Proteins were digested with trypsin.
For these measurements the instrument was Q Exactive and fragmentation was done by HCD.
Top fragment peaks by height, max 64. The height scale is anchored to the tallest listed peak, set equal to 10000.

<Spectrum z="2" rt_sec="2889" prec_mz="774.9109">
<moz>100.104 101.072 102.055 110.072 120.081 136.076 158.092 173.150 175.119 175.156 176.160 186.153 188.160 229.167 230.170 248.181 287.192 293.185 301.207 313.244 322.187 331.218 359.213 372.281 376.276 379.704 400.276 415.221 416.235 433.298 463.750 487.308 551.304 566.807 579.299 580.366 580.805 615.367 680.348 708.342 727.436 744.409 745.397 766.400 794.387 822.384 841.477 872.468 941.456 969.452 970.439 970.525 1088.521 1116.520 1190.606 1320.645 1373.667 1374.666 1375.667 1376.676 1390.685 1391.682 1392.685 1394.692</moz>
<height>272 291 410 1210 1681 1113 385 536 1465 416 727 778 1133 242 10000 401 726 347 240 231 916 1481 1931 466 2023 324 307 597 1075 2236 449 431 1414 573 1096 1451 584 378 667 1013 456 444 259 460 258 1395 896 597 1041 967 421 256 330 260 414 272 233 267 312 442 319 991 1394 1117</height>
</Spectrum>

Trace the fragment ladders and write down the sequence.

Precursor (2+) at m/z 774.9109: neutral mass 1547.807 Da.

Reading from the C-terminal end, the y series starts at water plus a proton (19.018):
y1 376.276: +357.258 = K(+229.16)
y2 433.298: +57.022 = G
y3 580.366: +147.068 = F
y4 727.436: +147.070 = F
y5 841.477: +114.041 = N
y6 970.525: +129.048 = E
y8 1190.606: +220.081 = tentatively G + Y, order unknown
From the end of the y ladder to the whole peptide (MH+): 358.21 = E with the terminal +229.16

b series, read from the N-terminus, starting from a proton (1.007):
b1 359.213: +358.206 = E with the terminal +229.16
b2 416.235: +57.022 = G
b3 579.299: +163.064 = Y
b4 708.342: +129.043 = E
b5 822.384: +114.042 = N
b6 969.452: +147.068 = F
b7 1116.520: +147.068 = F
Remaining mass between the last b ion and MH+ - H2O: 414.28 = tentatively G + K(+229.16), order unknown

The match is the peptide [TMT6plex]-EGYENFFGK[TMT6plex]. Its calculated mass is 1547.803 Da.

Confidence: firm
Assigned peaks:
  230.17 cleaved tag
  433.30 y2+
  376.28 y1+
  359.21 b1+
  120.08 imm(F)
  331.22 a1+
  580.37 y3+
  551.30 a3+
  822.38 b5+
  136.08 imm(Y)
  579.30 b3+
  416.24 b2+
  941.46 a6+
  708.34 b4+
  969.45 b6+
  841.48 y5+
  680.35 a4+
  766.40 precursor-NH3++
  727.44 y4+
  1190.61 y8+
  102.06 imm(E)
  1088.52 a7+
  1116.52 b7+
  794.39 a5+
  970.53 y6+